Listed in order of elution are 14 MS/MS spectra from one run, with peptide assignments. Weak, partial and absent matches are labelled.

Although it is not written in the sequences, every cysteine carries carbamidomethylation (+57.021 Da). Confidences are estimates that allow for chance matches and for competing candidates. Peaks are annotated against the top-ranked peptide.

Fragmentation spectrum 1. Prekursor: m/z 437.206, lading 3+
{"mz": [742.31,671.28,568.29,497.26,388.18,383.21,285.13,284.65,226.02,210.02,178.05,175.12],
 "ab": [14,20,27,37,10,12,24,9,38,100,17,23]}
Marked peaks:
m/z 175.12: y1
m/z 284.65: y5^2+
m/z 285.13: b2
m/z 383.21: y3
m/z 388.18: y11^3+
m/z 497.26: y4
m/z 568.29: y5
m/z 671.28: b6
m/z 742.31: b7
Assignment: FHGEEAAANAHR
Chance of being right: 99%
Intensity explained: 53%
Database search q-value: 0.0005

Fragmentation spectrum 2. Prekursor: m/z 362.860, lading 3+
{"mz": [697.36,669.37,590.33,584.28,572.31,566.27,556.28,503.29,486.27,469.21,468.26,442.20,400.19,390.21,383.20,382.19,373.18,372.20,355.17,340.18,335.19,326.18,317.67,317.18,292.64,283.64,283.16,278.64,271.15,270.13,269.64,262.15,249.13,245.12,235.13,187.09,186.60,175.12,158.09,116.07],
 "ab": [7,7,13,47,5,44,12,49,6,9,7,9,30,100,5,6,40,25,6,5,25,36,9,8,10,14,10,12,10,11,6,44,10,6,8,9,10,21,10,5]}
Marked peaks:
m/z 158.09: y1-NH3
m/z 175.12: y1
m/z 186.60: y3-H2O^2+
m/z 187.09: y3-NH3^2+
m/z 245.12: y2-NH3
m/z 249.13: b5^2+
m/z 262.15: y2
m/z 271.15: b3
m/z 283.64: b6-H2O^2+
m/z 292.64: b6^2+
m/z 335.19: y6-H2O^2+
m/z 340.18: b7-H2O^2+
m/z 372.20: y3-H2O
m/z 373.18: y3-NH3
m/z 382.19: b4-H2O
m/z 383.20: int REP
m/z 390.21: y3
m/z 400.19: b4
m/z 486.27: y4-NH3
m/z 503.29: y4
m/z 556.28: a6
m/z 566.27: b6-H2O
m/z 572.31: y5-H2O
m/z 584.28: b6
m/z 590.33: y5
m/z 669.37: y6-H2O
m/z 697.36: b7
Assignment: GGREPSLQSR
Chance of being right: 99%
Intensity explained: 81%
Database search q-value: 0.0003

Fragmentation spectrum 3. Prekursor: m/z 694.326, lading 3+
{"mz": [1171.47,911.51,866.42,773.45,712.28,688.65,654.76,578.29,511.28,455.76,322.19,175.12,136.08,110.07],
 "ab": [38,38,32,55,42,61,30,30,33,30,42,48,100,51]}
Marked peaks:
m/z 110.07: H immonium
m/z 136.08: Y immonium
m/z 175.12: y1
m/z 455.76: y7^2+
m/z 511.28: y8-NH3^2+
m/z 654.76: b11^2+
m/z 688.65: prec-NH3^3+
m/z 712.28: b12^2+
m/z 773.45: y6
m/z 866.42: y14^2+
m/z 1171.47: b10
Assignment: YADDRDGSYQHDELLKR
Chance of being right: 90%
Intensity explained: 82%
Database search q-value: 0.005

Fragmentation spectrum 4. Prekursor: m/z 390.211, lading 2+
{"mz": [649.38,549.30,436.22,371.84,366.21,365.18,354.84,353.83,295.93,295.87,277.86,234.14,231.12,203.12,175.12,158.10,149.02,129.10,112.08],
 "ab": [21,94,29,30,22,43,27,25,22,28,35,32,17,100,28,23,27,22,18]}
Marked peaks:
m/z 129.10: y1-H2O
m/z 203.12: a2
m/z 231.12: b2
m/z 234.14: y2
m/z 365.18: y3
m/z 436.22: y4
m/z 549.30: y5
Assignment: MVIAMSK
Chance of being right: 95%
Intensity explained: 52%
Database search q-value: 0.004

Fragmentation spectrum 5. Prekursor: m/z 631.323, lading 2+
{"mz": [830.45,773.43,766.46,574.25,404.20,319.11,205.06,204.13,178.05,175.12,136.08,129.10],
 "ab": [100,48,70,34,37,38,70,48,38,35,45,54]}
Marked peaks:
m/z 175.12: y1
m/z 205.06: b2
m/z 319.11: b3
m/z 766.46: y8-CH4SO
m/z 773.43: y7
m/z 830.45: y8
Assignment: M(+15.99)GNIGPM(+15.99)LAVAR
Chance of being right: 90%
Intensity explained: 59%
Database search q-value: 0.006

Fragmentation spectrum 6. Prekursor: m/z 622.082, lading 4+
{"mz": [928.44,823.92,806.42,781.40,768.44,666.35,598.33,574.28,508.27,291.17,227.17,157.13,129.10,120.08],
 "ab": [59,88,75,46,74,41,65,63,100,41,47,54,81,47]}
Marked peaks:
m/z 120.08: F immonium
m/z 129.10: y1-H2O
m/z 291.17: y3
m/z 574.28: y6
m/z 598.33: b6
m/z 666.35: y12^2+
m/z 768.44: b8
m/z 823.92: y15^2+
m/z 928.44: y9
Assignment: ARAELGLGASDLFKKPEQPADSGK
Chance of being right: 90%
Intensity explained: 63%
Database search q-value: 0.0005

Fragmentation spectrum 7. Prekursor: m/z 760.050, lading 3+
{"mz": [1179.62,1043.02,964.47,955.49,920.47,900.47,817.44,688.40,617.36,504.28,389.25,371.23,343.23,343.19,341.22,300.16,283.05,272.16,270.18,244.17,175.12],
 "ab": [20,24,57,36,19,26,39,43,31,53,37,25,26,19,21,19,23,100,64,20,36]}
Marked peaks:
m/z 175.12: y1
m/z 244.17: a3
m/z 270.18: int GLV
m/z 272.16: b3
m/z 300.16: int ALD
m/z 341.22: int GLVA
m/z 343.23: a4
m/z 371.23: b4
m/z 389.25: y3
m/z 504.28: y4
m/z 617.36: y5
m/z 688.40: y6
m/z 817.44: y7
m/z 900.47: y8-CH4SO
m/z 964.47: y8
Assignment: TGLVAGSGGASTLNQM(+15.99)EALDTLR
Chance of being right: 90%
Intensity explained: 81%
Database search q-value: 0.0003

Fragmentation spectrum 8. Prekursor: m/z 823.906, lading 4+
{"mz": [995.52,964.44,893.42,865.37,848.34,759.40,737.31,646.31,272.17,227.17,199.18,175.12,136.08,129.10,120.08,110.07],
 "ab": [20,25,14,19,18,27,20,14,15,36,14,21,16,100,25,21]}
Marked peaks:
m/z 110.07: H immonium
m/z 120.08: F immonium
m/z 175.12: y1
m/z 646.31: y5
m/z 759.40: y6
m/z 893.42: y15^2+
m/z 995.52: y8
Assignment: KVEISESGDSSFIKGDQM(+15.99)ELTHVLVENER
Chance of being right: 60%

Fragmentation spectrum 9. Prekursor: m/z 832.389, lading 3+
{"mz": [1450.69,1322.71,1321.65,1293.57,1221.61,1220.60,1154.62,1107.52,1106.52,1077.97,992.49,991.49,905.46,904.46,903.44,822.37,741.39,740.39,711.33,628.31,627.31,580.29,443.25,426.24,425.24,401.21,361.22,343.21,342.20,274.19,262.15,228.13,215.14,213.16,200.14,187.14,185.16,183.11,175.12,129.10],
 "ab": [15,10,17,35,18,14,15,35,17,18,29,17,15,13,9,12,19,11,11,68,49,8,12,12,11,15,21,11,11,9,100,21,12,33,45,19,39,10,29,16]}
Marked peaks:
m/z 175.12: y1
m/z 200.14: a2
m/z 228.13: b2
m/z 711.33: y13^2+
m/z 822.37: y7
m/z 1077.97: y19^2+
m/z 1293.57: y12
Assignment: NLLDM(+15.99)GVEWKPTSADNEAFEGR
Chance of being right: 90%
Intensity explained: 19%
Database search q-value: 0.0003
Looks chimeric with: LVETLDSYIPEPER (2+, m/z 830.92): b2 213.16, b3 342.20, y3 401.21, b4 443.25, y5 627.31, y6 740.39

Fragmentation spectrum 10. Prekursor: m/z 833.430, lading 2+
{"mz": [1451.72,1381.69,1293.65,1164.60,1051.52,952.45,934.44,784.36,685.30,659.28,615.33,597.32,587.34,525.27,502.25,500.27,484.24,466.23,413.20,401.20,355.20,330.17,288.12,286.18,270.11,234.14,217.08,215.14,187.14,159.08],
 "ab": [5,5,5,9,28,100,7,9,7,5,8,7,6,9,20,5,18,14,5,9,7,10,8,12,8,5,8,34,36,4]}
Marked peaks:
m/z 159.08: int AS
m/z 187.14: a2
m/z 215.14: b2
m/z 217.08: int SE
m/z 270.11: int ASE-H2O
m/z 286.18: b3
m/z 288.12: int ASE
m/z 330.17: int SEI
m/z 355.20: b4-H2O
m/z 401.20: int LASE
m/z 484.24: b5-H2O
m/z 502.25: b5
m/z 525.27: y5
m/z 587.34: a6
m/z 597.32: b6-H2O
m/z 615.33: b6
m/z 685.30: y6
m/z 784.36: y7
m/z 934.44: y9-H2O
m/z 952.45: y9
m/z 1051.52: y10
m/z 1164.60: y11
m/z 1293.65: y12
m/z 1451.72: y14
Assignment: TLASEIVPAVCGSSFK
Chance of being right: 99%
Intensity explained: 91%
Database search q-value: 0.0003

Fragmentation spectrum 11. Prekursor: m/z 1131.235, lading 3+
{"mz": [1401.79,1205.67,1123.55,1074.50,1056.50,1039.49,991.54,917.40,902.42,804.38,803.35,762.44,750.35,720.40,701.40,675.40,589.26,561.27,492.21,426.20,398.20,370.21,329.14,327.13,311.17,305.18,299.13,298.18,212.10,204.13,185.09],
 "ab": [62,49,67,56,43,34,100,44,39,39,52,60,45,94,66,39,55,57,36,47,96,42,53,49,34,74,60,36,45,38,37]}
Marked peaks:
m/z 204.13: y2
m/z 298.18: int PVT
m/z 305.18: y3
m/z 327.13: int PDN
m/z 329.14: b4
m/z 426.20: int PDNV
m/z 492.21: int DNVY
m/z 589.26: int PDNVY
m/z 675.40: y7
m/z 701.40: y14^2+
m/z 762.44: y8
m/z 803.35: b9
m/z 902.42: b10
m/z 991.54: y10
m/z 1056.50: b12-H2O
m/z 1074.50: b12
m/z 1205.67: y12
m/z 1401.79: y14
Assignment: AGEATGSTQVTAPDNVYVNDPVTITQSLTGVTGK
Chance of being right: 90%
Intensity explained: 58%
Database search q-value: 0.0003

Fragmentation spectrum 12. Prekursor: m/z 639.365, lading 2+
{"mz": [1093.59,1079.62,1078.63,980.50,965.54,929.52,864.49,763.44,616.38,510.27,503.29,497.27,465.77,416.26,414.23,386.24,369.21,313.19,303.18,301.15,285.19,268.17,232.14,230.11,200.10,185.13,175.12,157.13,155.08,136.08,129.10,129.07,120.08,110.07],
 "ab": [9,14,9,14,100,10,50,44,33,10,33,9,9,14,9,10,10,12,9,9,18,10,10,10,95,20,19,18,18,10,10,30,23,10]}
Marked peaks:
m/z 120.08: F immonium
m/z 129.07: b2
m/z 157.13: int AL-CO
m/z 175.12: y1
m/z 185.13: int AL
m/z 200.10: b3
m/z 232.14: y2
m/z 285.19: a4
m/z 303.18: y3
m/z 313.19: b4
m/z 386.24: a5
m/z 414.23: b5
m/z 416.26: y4
m/z 497.27: b6-H2O
m/z 503.29: y5
m/z 616.38: y6
m/z 763.44: y7
m/z 864.49: y8
m/z 965.54: y9
m/z 1078.63: y10
Assignment: GAALTTFISLAGR
Chance of being right: 99%
Intensity explained: 79%
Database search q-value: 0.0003

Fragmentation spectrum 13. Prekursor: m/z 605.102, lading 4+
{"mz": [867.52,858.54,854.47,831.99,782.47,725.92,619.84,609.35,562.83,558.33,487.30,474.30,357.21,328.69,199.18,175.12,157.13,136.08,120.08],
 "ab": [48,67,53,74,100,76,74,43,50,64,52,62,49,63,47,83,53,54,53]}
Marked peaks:
m/z 175.12: y1
m/z 357.21: b3
m/z 474.30: y4
m/z 619.84: y11^2+
m/z 725.92: y13^2+
m/z 782.47: y14^2+
m/z 831.99: y15^2+
m/z 854.47: b8
m/z 858.54: y8
m/z 867.52: y16^2+
Assignment: LDKNNVAVLLVDHQTGLLSLVR
Chance of being right: 90%
Intensity explained: 59%
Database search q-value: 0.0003

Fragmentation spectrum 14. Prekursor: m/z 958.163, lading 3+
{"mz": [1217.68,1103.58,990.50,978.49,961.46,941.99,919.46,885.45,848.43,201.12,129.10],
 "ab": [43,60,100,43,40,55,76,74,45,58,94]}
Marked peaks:
m/z 848.43: y8
m/z 885.45: b16^2+
m/z 919.46: y9
m/z 941.99: b17^2+
m/z 990.50: y10
m/z 1103.58: y11
Assignment: IERAEAVADDETLDKLIAASDAVMVAR
Chance of being right: 60%

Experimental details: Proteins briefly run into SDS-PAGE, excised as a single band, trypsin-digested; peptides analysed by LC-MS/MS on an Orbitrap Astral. The sample: material: biological traces on historical clothing; extract: SDS-PAGE single band, trypsin digest. The proteins were cleaved with trypsin. Instrument: Orbitrap Astral.